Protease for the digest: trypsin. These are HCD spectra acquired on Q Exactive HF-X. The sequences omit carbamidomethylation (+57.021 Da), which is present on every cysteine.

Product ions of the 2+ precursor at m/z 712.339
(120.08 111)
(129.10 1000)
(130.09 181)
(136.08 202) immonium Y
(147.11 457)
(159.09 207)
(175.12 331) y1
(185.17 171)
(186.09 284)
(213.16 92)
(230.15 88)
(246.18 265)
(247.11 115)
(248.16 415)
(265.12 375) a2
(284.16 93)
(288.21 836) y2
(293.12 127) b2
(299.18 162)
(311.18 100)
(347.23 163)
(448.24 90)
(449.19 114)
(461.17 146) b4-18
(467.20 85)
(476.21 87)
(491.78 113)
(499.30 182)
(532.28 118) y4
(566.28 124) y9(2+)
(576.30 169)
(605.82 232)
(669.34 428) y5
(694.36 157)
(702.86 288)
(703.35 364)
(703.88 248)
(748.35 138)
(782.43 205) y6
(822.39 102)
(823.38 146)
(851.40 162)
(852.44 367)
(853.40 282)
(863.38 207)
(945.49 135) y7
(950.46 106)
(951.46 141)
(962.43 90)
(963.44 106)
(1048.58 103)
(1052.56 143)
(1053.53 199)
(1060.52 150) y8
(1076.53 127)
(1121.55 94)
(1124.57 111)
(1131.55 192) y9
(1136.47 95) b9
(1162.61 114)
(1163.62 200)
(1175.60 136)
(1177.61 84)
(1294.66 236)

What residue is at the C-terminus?
Residue: arginine (R).

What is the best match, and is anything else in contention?
  EYAN(deam)YLHEDLR: secure, 99%

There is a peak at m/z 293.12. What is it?
m/z 293.12 is identified as b2, representing the first 2 residues (EY), charge 1+.

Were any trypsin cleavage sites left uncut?
None were missed.

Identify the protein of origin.
Small ribosomal subunit protein uS3 (rpsC, A0A2R7ZUJ7, Carnobacterium divergens), residues 27 to 37 (not unique: other genes encoding it, 1).